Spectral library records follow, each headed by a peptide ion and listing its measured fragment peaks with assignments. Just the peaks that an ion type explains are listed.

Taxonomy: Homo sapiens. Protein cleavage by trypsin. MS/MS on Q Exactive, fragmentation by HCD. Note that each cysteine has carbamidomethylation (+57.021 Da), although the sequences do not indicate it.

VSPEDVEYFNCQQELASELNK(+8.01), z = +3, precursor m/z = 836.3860
101.071	377	Imm-Q
102.055	591	Imm-E
120.081	999	Imm-F
133.043	177	Imm-C(cam)
136.076	467	Imm-Y
137.116	535	y1-H2O
155.127	425	y1
159.112	152	a2
187.108	107	b2
269.169	566	y2
342.129	705	internal-PED
382.254	167	y3
413.204	107	b4
429.163	99	internal-SPED
441.195	144	internal-PEDV
511.289	116	y4
528.229	135	b5
570.239	168	internal-PEDVE
598.327	455	y5
669.359	529	y6
756.339	130	b7
782.442	450	y7
911.479	409	y8
1167.600	122	y10
Conf.: 99%

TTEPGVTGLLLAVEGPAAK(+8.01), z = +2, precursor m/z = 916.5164
102.055	222	Imm-E
127.087	81	internal-PG-CO
129.102	470	internal-GV-CO
137.116	154	y1-H2O
155.081	782	internal-PG
155.127	119	y1
157.097	103	internal-GV
157.133	239	internal-LA-CO
173.128	83	internal-VT-CO
175.106	168	a2
183.113	81	internal-VT-H2O
185.092	999	b2-H2O
185.127	228	internal-LA
201.123	93	internal-VT
203.102	202	b2
226.118	105	internal-GPA
240.134	108	internal-PAA
254.149	659	internal-PGV
258.144	96	internal-GVT
266.113	99	internal-EPG-H2O
284.124	93	internal-EPG
297.155	119	internal-GPAA
314.134	430	b3-H2O
355.198	434	internal-PGVT
385.244	97	internal-TGLL
394.253	425	y4
412.219	102	internal-PGVTG
451.274	910	y5
525.306	339	internal-PGVTGL
567.274	114	b6-H2O
580.317	549	y6
679.388	419	y7
741.942	103	y16-H2O++
750.423	790	y8
750.945	575	y16++
751.444	847	y16++ isotope
863.505	772	y9
976.591	679	y10
1146.694	616	y12
1247.742	959	y13
1403.829	126	y15
1500.886	316	y16
Conf.: 99%